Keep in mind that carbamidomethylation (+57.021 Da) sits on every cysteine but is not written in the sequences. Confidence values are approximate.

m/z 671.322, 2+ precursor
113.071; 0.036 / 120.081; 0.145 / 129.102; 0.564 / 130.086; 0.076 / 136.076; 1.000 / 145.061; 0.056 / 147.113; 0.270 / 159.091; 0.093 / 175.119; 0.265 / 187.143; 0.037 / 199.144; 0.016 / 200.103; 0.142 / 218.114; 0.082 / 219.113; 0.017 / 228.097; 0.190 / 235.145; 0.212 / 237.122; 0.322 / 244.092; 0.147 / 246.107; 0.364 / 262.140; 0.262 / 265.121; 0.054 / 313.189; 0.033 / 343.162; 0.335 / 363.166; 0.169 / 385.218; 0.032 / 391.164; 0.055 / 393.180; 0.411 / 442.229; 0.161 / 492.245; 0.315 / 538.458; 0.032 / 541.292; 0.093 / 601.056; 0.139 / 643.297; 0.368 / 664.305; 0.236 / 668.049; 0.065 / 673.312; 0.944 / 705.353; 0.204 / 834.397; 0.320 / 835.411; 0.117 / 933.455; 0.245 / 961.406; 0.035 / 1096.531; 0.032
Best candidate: SGTYVENVVMDK
Confidence: almost certain, 99%
Calculated monoisotopic mass: 1340.6282 Da | Share of listed intensity explained: 59% | Backbone bonds with an ion: 9 of 11 | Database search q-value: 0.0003 | Neutral mass: 1340.629 Da
Fragment ions: imm. Y 136.076; y(1)-H2O 129.102; y(3) 393.180; b(3) 246.107; internal-VEN 343.162; y(7) 834.397; y(4) 492.245; y(1) 147.113; y(2) 262.140; y(8) 933.455; y(6) 705.353; b(3)-H2O 228.097; internal-VENV 442.229; internal-EN 244.092; a(3) 218.114; y(1)-NH3 130.086; b(2) 145.061; b(4)-H2O 391.164; y(9) 1096.531; internal-VV 199.144

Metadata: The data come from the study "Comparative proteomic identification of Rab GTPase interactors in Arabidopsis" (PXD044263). Biological source: Arabidopsis thaliana. Recorded for this sample: strain: Col-0; material: roots; treatment: naphthyl acetic acid; dose: 5 µM; time: 3 days after treatment (17 days growth); medium: 0.3x Murashige and Skoog, 1% sucrose, liquid; extract: anti-GFP co-immunoprecipitation of crosslinked microsomes. Digestion was done with trypsin. The data come from Q Exactive.